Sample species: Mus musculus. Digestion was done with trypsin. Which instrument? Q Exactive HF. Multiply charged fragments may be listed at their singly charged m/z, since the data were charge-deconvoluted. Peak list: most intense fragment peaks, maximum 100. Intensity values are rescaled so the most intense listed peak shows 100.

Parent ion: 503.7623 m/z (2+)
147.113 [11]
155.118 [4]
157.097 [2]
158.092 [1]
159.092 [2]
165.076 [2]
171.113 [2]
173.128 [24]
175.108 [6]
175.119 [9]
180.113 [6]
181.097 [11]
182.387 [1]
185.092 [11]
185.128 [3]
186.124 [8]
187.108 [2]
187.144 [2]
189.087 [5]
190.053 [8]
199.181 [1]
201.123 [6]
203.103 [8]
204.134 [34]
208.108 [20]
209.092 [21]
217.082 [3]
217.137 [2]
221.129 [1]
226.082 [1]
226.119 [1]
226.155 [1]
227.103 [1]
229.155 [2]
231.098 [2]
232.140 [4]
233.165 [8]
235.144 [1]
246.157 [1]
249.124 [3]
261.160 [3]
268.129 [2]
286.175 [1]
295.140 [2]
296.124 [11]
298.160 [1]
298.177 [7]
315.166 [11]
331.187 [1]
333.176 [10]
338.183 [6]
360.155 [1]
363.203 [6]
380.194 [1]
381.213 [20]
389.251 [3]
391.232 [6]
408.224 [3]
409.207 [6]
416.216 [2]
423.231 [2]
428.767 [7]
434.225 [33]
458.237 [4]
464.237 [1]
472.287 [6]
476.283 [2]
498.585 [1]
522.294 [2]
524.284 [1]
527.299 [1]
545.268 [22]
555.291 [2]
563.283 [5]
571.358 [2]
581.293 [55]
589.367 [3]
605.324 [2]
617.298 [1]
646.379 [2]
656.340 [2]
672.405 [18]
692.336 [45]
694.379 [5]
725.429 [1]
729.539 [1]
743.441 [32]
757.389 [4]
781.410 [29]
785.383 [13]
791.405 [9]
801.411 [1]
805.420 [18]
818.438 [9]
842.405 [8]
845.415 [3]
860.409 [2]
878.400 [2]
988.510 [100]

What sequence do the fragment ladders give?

The neutral mass of the precursor (m/z 503.7623, 2+) is 1005.510 Da.

y ions in order from the C-terminus, measured from water plus a proton (19.018):
y1 147.113: +128.095 = K
y2 204.134: +57.021 = G
y3 333.176: +129.042 = E
y4 434.225: +101.049 = T
y5 581.293: +147.068 = F
y6 694.379: +113.086 = L/I
y7 781.410: +87.031 = S
MH+ exceeds the last y ion by 225.11, corresponding to possibly P + Q (order not shown)

b ladder (N-terminus first), start = proton (1.007):
b2 226.119: +225.112 = possibly P + Q (order not shown)
b? 860.409: +634.290 = a gap of unknown composition
How far from the last b ion to MH+ minus water? 128.10 = K

Result: (225.112 Da)SLFTEGK, incomplete where a mass is shown. L = Leu or Ile.

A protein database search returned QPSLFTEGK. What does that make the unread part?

225.112 = QP (calculated 225.111)
Its calculated mass is 1005.513 Da, and the precursor gives 1005.510.

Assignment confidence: almost certain, 99%
Ions assigned: y1 (147.113), y2-18 (186.124), y2-17 (187.108), y2 (204.134), b2-18 (208.108), b2-17 (209.092), b2 (226.119), b3-18 (295.140), b3-17 (296.124), int PSL (298.177), y3-18 (315.166), y3 (333.176), b4-18 (408.224), b4-17 (409.207), y4-18 (416.216), y4 (434.225), b5-18 (555.291), y5-18 (563.283), y5 (581.293), b6-18 (656.340), y6 (694.379), y7 (781.410), b7-18 (785.383), b8-18 (842.405), b8 (860.409)